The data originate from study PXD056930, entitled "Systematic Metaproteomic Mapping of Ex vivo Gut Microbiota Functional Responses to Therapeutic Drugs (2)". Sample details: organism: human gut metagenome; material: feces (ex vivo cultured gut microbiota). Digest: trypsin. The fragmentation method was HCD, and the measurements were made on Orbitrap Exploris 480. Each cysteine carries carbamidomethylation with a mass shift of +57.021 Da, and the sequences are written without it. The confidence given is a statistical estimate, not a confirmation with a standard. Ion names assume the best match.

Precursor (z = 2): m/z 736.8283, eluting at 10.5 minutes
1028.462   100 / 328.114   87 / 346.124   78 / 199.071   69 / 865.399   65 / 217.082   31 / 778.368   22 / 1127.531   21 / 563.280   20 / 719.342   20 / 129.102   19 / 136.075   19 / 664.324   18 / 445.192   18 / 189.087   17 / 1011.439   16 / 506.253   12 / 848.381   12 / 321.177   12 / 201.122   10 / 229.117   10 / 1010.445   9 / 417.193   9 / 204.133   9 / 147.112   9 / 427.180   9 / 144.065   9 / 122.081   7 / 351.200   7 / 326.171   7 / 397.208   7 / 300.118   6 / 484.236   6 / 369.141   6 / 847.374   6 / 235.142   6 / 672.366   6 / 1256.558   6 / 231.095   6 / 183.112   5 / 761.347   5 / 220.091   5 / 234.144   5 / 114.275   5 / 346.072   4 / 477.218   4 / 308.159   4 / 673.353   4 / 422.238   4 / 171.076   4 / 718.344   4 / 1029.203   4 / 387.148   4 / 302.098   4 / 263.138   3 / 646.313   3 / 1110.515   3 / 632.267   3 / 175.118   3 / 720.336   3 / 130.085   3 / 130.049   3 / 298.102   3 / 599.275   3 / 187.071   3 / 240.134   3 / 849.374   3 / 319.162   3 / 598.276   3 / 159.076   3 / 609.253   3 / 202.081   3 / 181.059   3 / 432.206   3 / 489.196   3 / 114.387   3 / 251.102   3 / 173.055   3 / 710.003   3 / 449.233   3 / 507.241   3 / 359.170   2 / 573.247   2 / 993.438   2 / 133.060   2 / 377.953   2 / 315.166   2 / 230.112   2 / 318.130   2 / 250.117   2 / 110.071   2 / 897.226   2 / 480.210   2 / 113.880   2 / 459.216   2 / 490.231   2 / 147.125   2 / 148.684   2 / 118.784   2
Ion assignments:
- y10, 1028.462
- b3-H2O, 328.114
- b3, 346.124
- b2-H2O, 199.071
- y9, 865.399
- b2, 217.082
- y8, 778.368
- y11, 1127.531
- y6, 563.280
- y1-H2O, 129.102
- immonium Y, 136.075
- y7, 664.324
- b4, 445.192
- a2, 189.087
- y10-NH3, 1011.439
- y5, 506.253
- y9-NH3, 848.381
- y3, 321.177
- EV-CO internal, 201.122
- EV internal, 229.117
- y10-H2O, 1010.445
- y1, 147.112
- b4-H2O, 427.180
- VY-CO internal, 235.142
- TE internal, 231.095
- y8-NH3, 761.347
- y2, 234.144
- VY internal, 263.138
- y7-H2O, 646.313
- y1-NH3, 130.085
- TG internal, 159.076
- SN internal, 202.081
- y4-NH3, 432.206
- YS internal, 251.102
- y4, 449.233
- a3, 318.130
Sequence: DTEVYSNTGGQSSK 99%
Modifications: none
Theoretical neutral mass: 1471.6427 Da
Precursor neutral mass: 1471.642 Da
Peptide ends: one end was not made by the enzyme